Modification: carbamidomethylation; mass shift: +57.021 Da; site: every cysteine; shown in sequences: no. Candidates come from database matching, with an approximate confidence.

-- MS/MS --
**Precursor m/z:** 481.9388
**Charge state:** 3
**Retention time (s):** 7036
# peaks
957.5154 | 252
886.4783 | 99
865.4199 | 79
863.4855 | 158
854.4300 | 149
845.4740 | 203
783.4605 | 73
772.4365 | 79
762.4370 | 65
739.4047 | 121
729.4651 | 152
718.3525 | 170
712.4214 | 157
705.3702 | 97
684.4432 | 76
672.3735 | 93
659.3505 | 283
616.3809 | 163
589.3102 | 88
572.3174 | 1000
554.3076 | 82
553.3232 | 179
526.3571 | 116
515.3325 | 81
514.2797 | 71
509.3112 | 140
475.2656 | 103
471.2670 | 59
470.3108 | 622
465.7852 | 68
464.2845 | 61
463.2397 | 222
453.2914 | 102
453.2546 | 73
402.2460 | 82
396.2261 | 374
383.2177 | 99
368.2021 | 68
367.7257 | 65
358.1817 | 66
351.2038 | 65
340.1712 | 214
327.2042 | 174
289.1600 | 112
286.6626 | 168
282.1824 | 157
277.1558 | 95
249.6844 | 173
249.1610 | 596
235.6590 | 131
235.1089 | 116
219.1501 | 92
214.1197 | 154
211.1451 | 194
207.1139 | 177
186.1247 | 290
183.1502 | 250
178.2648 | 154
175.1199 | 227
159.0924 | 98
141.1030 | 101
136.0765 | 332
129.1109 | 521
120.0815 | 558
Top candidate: YIPLANLSPTQAR (confidence 0.99)
Modifications: none | Molecular formula: C65H106N18O19 | Calculated monoisotopic mass: 1442.7882 Da | Precursor error: +4.4 ppm | Matched intensity: 36% | Bonds covered: 8 of 12 | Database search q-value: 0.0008 | From protein: 2-oxoglutarate dehydrogenase E1 component (sucA, Q2K3F2) | Residues: 688-700 | Observed mass: 1442.795 Da | Order not shown by the fragments: Y1-I2, P3-L4, T10-A12
What each peak is: 136.0765 immonium Y, 175.1199 y1, 249.1610 a2, 277.1558 b2, 282.1824 int. PLA, 286.6626 y5²⁺, 396.2261 int. PLAN, 475.2656 y4, 509.3112 int. PLANL, 554.3076 y5-H2O, 572.3174 y5, 659.3505 y6, 672.3735 b6, 772.4365 y7, 886.4783 y8, 957.5154 y9

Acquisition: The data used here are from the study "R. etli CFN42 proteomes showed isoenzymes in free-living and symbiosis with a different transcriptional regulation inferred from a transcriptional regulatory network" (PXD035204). The sample comes from Rhizobium etli CFN 42. Proteolytic enzyme: trypsin. Spectra were recorded on LTQ using HCD fragmentation.